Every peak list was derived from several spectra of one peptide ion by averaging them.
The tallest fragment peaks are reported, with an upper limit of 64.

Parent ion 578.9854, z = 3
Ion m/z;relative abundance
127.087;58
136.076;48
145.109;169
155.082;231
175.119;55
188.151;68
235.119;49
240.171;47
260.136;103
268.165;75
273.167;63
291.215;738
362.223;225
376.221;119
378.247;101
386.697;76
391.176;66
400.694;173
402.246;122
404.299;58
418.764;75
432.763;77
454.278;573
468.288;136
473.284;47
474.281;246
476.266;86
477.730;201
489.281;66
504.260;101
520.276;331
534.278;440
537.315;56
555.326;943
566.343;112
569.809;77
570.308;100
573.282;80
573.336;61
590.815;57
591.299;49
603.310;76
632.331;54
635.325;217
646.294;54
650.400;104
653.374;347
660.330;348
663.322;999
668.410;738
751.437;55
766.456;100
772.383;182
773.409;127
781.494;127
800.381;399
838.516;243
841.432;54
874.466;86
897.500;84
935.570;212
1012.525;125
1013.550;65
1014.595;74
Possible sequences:
1) (itraq4)-QFNEHPGILTYK(itraq4)	0.99
Theoretical neutral mass: 1733.9344 Da
Matched intensity: 64%
Order not fixed by the main ion series: F2-N3
Marked peaks:
  127.087 PG-CO internal
  136.076 imm. Y
  145.109 cleaved tag
  155.082 PG internal
  235.119 HP internal
  268.165 PGI internal
  273.167 b(1)
  291.215 y(1)
  400.694 b(5) 2+
  454.278 y(2)
  468.288 y(7) 2+
  477.730 b(7) 2+
  534.278 b(3)
  537.315 y(3)-H2O
  555.326 y(3)
  590.815 b(9) 2+
  632.331 b(10)-H2O 2+
  635.325 a(4)
  646.294 b(4)-NH3
  650.400 y(4)-H2O
  663.322 b(4)
  668.410 y(4)
  772.383 a(5)
  781.494 y(5)
  800.381 b(5)
  838.516 y(6)
  935.570 y(7)

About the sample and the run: Material from Plasmodium falciparum was analysed. Dissociation method: HCD.